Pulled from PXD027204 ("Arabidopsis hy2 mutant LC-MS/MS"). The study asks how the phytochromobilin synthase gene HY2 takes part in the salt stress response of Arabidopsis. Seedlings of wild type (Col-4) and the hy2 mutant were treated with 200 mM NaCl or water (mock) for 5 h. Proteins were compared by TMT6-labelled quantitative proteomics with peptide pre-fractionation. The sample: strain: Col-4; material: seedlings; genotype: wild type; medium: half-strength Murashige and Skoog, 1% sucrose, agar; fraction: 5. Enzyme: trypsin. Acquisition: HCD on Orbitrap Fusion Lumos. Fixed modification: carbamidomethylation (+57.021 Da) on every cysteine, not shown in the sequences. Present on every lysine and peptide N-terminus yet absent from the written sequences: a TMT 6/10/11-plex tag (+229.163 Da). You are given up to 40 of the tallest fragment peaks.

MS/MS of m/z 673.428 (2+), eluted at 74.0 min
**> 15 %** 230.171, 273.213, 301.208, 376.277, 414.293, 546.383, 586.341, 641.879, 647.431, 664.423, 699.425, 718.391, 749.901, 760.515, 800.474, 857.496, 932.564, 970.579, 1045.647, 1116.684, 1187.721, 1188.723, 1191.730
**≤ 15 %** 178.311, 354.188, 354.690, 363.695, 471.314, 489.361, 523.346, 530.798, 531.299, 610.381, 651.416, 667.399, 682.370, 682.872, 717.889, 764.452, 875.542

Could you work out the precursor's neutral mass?
1344.841 Da, obtained as 2 × (m/z − 1.00728).

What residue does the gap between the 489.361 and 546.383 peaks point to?
They sit 57.022 apart, and that matches glycine (G) (residue mass 57.021).

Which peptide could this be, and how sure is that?
ALGDLTGIK
How sure: firm

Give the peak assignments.
376.277 (y1), 489.361 (y2), 546.383 (y3), 647.431 (y4), 760.515 (y5), 875.542 (y6), 932.564 (y7), 1045.647 (y8), 301.208 (b1), 414.293 (b2), 471.314 (b3), 586.341 (b4), 699.425 (b5), 800.474 (b6), 857.496 (b7), 970.579 (b8), 273.213 (a1), 664.423 (p-18^2), 230.171 (intact tag)

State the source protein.
Zinc finger protein JACKDAW (JKD, Q700D2), residues 139 to 147; the same sequence is also encoded elsewhere (other genes: 46).

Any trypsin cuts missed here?
Zero missed sites.

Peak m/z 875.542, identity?
At m/z 875.542: y6, corresponding to the last 6 residues (DLTGIK), charge 1+.

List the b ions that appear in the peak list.
b1, b2, b3, b4, b5, b6, b7 and b8.